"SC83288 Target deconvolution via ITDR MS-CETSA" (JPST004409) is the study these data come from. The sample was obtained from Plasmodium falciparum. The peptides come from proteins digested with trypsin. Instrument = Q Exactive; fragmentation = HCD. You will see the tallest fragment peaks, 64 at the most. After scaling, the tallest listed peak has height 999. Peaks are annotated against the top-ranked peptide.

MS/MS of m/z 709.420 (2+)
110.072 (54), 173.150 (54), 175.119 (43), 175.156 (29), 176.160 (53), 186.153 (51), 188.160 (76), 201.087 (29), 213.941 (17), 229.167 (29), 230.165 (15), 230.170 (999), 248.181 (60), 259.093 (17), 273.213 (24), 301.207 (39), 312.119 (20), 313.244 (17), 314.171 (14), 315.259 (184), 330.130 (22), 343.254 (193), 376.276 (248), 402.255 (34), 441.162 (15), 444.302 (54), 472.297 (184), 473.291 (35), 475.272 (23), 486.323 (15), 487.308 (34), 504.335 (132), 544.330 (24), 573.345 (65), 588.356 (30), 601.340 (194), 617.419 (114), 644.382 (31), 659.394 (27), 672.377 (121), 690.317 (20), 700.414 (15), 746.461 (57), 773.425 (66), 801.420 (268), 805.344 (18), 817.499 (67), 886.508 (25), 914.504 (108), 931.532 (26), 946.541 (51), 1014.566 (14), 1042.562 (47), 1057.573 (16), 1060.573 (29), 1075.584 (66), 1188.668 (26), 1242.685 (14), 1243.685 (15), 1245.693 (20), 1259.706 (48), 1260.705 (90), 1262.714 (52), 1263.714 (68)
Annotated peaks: y1 +K(+229.16) at 376.28, y2 +Q at 504.34, y3 +L at 617.42, y4 +E at 746.46, y5 +A at 817.50, y6 +E at 946.54, y7 +E at 1075.58, b1 +(+229.16)-I at 343.25, b2 +E at 472.30, b3 +E at 601.34, b4 +A at 672.38, b5 +E at 801.42, b6 +L at 914.50, b7 +Q at 1042.56, y2-H2O at 486.32, y2-NH3 at 487.31, y7-H2O at 1057.57, a1 at 315.26, a2 at 444.30, a3 at 573.35, a4 at 644.38, a5 at 773.43, a6 at 886.51, a7 at 1014.57, precursor-H2O 2+ at 700.41, internal EA at 201.09, internal EE at 259.09, internal EEA-H2O at 312.12, internal AEL at 314.17, internal EEA at 330.13, intact tag at 230.17
Leading candidate: (+229.16)-IEEAELQK(+229.16) (confidence 99%)
PTMs: a TMT 6/10/11-plex tag on the N-terminus and a TMT 6/10/11-plex tag on K8; Molecular formula: C57[13C]8H110N12[15N]2O20; Bonds covered: 7 of 7; Protein match: Glutamic acid-rich protein (Q9GTW3); Protein positions: 538-545; Taxon: Plasmodium falciparum; Stretches of unproven order: none